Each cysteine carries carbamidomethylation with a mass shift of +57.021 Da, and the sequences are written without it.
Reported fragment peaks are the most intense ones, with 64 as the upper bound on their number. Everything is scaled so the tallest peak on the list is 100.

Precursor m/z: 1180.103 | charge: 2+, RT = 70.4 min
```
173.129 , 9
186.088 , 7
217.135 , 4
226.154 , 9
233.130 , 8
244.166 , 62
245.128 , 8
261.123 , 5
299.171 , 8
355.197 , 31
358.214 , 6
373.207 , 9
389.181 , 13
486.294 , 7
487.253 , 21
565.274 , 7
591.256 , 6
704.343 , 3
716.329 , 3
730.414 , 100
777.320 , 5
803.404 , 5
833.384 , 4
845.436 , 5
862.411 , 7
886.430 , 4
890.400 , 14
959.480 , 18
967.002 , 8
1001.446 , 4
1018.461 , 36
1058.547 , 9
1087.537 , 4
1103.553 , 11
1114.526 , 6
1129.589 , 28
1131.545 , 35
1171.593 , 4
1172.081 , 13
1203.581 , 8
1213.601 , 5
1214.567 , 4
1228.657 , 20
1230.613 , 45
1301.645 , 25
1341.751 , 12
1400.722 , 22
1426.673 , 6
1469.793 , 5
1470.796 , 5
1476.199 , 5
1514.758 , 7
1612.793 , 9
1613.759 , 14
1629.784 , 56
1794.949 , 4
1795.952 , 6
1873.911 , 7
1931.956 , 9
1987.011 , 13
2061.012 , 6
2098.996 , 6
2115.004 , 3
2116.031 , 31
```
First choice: NAIEHD(-h2o)DIQIVAVNDPFIEPK (tentative) or NAIEHDD(-h2o)IQIVAVNDPFIEPK (tentative)
The fragments leave the site open.
Protein match: Glyceraldehyde-3-phosphate dehydrogenase (GPD, Q8WZN0) | Protein's organism: Sordaria macrospora
Ions assigned, taking the likeliest candidate:
186.088 b2
217.135 internal PF-CO
226.154 y2-H2O
244.166 y2
245.128 internal PF
299.171 b3
355.197 y3-H2O
358.214 internal PFI
373.207 y3
486.294 y4
487.253 internal PFIE
565.274 b5
730.414 y6
777.320 b7
845.436 y7
862.411 a8
890.400 b8
959.480 y8
1001.446 b9-NH3
1018.461 b9
1058.547 y9
1103.553 a10
1114.526 b10-NH3
1129.589 y10
1131.545 b10
1171.593 precursor-NH3²⁺
1213.601 b11-NH3
1228.657 y11
1230.613 b11
1301.645 b12
1341.751 y12
1400.722 b13
1469.793 y13
1470.796 y13 13C
1514.758 b14
1629.784 b15
1794.949 y16
1795.952 y16 13C
1873.911 b17
1987.011 b18
2061.012 y18
2098.996 b19-NH3
2116.031 b19

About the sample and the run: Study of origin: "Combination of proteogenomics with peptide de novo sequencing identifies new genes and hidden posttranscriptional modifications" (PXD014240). Taxonomy: Sordaria macrospora. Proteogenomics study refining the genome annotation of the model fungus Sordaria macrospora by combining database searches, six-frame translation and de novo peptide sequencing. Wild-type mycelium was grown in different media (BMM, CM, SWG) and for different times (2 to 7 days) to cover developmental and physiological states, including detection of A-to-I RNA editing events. Recorded for this sample: strain: R19027 (wild type); genotype: wild type; genome: PRJNA391581; material: mycelium; time: 7 days; medium: BMM liquid medium; method: trypsin digestion, pH 8. Digested with trypsin.